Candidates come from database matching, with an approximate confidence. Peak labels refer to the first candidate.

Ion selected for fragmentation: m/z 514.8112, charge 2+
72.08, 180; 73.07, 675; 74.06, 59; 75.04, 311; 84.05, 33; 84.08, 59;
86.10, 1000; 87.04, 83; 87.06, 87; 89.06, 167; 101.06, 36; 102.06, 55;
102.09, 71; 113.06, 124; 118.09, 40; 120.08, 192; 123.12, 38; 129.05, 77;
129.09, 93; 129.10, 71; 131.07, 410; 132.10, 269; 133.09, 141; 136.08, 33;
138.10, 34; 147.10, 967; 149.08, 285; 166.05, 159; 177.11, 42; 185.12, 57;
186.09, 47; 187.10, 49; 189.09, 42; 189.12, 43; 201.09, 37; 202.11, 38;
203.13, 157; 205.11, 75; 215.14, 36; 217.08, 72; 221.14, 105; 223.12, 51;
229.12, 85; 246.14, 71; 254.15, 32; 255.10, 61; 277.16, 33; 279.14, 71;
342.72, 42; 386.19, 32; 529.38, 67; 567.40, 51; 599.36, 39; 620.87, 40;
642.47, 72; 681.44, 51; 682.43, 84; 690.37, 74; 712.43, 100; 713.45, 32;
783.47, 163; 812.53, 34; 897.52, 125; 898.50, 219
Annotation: [(132.10, "y_1 +L"), (246.14, "y_2 +N"), (812.53, "y_7"), (217.08, "b_2 +TD"), (599.36, "b_5 +IRL"), (712.43, "b_6 +L"), (783.47, "b_7 +A"), (897.52, "b_8 +N"), (229.12, "y_2-NH3"), (682.43, "y_6-NH3"), (74.06, "a_1"), (189.09, "a_2"), (86.10, "Imm-L/I"), (87.06, "Imm-N")]
Best hit: TDIRLLANL
Estimated confidence: high, 98%
Calculated mass: 1027.6026 Da; Share of listed intensity explained: 27%; Cleavages seen: 5 of 8; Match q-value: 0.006; Protein's organism: Homo sapiens; Measured neutral mass: 1027.608 Da; Stretches of unproven order: T1-D2, I3-L5

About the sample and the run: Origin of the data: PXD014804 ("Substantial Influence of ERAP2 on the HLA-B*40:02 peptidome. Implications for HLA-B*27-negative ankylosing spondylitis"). Origin (species): Homo sapiens. Experimental condition: strain: HMy2.C1R transfected with HLA-B*40:02; material: B lymphoblastoid cells; extract: HLA class I-bound peptides (W6/32 immunoaffinity, acid elution). Note that the peptides were measured with no protease digestion. Run on Q Exactive, fragmented with HCD.